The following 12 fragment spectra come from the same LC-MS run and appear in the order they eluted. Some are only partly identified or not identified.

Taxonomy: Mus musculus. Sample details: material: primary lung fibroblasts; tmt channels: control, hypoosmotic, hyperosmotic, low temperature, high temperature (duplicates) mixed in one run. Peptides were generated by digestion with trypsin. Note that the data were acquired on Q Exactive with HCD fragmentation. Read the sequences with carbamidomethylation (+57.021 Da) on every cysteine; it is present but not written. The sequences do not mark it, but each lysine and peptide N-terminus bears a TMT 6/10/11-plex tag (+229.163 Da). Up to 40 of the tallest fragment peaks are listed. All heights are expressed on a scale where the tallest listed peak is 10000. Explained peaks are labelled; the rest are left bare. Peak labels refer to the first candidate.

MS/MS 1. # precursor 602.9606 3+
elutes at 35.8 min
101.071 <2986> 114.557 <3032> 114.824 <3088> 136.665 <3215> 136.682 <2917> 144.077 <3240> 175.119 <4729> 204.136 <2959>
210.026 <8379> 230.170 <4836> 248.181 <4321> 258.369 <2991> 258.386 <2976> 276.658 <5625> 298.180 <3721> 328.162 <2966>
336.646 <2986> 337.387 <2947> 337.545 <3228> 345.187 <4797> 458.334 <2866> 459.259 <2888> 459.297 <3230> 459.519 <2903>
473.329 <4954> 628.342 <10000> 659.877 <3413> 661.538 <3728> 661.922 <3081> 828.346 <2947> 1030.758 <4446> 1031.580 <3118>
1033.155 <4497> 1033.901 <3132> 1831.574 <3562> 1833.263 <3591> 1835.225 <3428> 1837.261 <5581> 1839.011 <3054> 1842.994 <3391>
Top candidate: not identified
Observed mass: 1805.860 Da

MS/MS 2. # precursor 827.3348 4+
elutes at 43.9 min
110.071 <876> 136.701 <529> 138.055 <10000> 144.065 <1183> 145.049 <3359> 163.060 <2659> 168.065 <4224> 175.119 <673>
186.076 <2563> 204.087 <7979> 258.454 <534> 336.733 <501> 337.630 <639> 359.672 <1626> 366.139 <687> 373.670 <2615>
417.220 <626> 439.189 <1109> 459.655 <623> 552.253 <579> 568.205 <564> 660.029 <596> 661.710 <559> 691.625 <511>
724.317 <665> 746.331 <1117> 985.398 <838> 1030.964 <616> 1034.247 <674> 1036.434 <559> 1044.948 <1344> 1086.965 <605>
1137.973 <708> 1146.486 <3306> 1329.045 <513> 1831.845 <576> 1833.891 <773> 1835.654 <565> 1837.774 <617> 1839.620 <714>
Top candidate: unassigned
Observed mass: 3305.310 Da

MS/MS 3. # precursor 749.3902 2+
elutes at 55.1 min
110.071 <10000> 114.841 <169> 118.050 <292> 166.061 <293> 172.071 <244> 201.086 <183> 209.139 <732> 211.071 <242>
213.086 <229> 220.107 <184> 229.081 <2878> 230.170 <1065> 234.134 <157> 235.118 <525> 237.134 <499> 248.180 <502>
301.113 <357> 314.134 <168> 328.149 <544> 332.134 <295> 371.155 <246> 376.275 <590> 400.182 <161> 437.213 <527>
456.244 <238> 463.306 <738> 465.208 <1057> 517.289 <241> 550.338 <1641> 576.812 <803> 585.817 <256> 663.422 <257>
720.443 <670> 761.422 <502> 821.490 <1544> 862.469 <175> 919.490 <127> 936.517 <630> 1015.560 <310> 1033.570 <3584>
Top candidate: no reliable match
Observed mass: 1496.766 Da

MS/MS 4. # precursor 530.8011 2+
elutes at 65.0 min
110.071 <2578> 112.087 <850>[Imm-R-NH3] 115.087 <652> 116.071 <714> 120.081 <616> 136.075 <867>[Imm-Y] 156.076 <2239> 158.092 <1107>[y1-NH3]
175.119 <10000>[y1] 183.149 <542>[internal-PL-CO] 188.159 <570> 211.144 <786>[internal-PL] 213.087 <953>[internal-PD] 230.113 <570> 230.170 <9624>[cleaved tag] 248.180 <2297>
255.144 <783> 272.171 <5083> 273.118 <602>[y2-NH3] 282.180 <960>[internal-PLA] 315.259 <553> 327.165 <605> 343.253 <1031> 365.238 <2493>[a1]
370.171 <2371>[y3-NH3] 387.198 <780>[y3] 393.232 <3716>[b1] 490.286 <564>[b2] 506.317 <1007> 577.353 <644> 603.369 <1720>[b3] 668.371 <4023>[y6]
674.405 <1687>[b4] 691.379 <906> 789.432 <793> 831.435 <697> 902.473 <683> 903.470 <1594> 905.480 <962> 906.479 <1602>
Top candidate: YPLAPDR, moderate
Observed mass: 1059.588 Da

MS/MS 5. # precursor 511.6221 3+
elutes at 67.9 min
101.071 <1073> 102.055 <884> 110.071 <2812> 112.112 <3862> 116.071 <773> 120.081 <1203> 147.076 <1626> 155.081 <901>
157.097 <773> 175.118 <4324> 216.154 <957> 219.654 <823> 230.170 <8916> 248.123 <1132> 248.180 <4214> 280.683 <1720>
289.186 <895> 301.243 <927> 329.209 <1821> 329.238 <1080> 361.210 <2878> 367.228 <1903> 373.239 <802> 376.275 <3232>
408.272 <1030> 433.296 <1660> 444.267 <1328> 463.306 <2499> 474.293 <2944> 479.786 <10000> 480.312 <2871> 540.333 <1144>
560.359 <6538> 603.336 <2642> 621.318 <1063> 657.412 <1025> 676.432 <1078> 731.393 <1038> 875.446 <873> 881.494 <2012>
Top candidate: no peptide assigned
Observed mass: 1531.844 Da

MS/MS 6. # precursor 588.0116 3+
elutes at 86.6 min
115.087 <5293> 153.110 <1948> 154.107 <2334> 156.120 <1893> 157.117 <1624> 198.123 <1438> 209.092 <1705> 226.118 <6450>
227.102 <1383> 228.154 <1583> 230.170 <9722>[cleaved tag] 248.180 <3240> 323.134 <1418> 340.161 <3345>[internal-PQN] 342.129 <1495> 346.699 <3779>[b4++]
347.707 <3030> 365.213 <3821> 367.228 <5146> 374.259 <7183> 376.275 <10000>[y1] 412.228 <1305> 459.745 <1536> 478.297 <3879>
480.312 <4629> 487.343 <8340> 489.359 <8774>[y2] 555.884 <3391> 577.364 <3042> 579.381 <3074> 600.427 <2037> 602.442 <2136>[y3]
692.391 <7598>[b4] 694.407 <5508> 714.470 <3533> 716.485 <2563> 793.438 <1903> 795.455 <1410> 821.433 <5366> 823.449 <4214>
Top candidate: VEPHPQNELLK, weak
Observed mass: 1761.013 Da

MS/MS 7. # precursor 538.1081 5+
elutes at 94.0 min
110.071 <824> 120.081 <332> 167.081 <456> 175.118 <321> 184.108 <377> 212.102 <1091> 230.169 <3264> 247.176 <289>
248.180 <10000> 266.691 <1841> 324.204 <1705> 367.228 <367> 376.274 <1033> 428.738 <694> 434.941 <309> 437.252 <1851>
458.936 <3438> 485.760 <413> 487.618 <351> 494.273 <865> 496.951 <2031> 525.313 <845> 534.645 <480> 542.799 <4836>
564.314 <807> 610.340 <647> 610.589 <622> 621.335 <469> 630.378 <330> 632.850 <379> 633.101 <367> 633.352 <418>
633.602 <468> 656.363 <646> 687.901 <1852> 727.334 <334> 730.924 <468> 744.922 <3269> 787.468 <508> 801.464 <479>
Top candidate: no confident match
Observed mass: 2685.504 Da

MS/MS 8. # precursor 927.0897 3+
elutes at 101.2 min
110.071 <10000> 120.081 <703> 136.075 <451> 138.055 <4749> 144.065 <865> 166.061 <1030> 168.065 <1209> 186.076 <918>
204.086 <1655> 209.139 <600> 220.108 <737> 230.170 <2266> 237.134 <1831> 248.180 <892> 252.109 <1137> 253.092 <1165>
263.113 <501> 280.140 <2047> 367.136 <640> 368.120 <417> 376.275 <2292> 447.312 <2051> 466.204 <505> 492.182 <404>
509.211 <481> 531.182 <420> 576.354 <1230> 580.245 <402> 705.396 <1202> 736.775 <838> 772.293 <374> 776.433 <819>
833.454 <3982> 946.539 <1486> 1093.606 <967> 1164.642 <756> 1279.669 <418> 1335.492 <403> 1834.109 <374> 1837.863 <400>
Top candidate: unknown
Observed mass: 2778.247 Da

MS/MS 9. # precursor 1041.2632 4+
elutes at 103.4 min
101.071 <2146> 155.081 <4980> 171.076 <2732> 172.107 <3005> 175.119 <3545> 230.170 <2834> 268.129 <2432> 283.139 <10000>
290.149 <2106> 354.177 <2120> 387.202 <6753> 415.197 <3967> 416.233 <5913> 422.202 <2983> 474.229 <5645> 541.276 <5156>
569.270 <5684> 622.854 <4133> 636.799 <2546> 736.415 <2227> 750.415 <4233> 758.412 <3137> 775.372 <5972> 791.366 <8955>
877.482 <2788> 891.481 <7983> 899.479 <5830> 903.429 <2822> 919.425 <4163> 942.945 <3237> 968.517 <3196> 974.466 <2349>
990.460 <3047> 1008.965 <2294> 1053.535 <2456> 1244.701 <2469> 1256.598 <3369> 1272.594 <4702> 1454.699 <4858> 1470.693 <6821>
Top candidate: unknown
Observed mass: 4161.024 Da

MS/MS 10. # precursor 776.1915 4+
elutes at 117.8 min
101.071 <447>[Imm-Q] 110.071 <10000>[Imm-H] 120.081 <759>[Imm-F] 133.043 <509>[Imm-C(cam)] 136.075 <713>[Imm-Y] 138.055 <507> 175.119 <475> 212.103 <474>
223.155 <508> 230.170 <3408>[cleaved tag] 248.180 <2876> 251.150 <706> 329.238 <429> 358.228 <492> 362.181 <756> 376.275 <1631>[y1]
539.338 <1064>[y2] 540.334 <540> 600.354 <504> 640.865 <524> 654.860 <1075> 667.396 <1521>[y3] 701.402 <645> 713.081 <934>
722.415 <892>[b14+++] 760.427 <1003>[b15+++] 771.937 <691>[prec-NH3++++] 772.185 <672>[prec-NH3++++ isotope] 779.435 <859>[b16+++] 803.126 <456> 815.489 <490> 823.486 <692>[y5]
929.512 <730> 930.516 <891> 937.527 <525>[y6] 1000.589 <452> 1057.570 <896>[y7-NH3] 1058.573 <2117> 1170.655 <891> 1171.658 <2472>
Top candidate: ELVSELKRPPLCFHNGVQYK, strong
Chemical formula: C133[13C]12H232N33[15N]3O36S
Monoisotopic mass: 3100.7464 Da
Bond coverage: 6 of 19
Organism: Mus musculus
Observed mass: 3100.737 Da
Order not fixed by the main ion series: E1-H14

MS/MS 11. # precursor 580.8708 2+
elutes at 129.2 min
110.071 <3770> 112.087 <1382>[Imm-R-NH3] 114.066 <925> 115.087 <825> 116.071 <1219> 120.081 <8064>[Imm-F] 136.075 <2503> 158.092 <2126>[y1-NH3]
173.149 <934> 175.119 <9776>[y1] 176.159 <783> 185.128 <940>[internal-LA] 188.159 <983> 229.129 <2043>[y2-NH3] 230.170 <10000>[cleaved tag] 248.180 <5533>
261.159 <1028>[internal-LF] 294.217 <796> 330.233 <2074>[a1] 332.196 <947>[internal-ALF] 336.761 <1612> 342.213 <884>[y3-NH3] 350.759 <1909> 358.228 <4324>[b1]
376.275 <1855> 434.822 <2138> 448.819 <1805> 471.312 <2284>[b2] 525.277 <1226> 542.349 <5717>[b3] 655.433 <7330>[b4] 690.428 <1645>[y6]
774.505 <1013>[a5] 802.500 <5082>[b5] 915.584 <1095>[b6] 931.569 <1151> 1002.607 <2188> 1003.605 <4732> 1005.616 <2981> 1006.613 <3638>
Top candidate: QLALFLAR, very strong
Chemical formula: C52[13C]4H94N13[15N]O12
Monoisotopic mass: 1159.7280 Da
Bond coverage: 7 of 7
Observed mass: 1159.727 Da
Order not fixed by the main ion series: none

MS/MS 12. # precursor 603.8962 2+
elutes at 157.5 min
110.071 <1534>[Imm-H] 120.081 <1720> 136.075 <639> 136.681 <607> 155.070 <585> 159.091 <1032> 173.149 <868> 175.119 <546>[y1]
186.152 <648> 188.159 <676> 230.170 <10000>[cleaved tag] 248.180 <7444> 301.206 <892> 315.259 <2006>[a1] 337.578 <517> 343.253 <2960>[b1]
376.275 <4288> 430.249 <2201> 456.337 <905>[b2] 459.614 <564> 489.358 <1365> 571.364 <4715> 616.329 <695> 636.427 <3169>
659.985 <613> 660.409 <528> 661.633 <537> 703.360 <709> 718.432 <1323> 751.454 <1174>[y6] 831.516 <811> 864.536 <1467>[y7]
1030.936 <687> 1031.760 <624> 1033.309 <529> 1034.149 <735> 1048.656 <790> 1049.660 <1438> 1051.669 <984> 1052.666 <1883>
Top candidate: ILVLHLNR, very weak
Observed mass: 1205.778 Da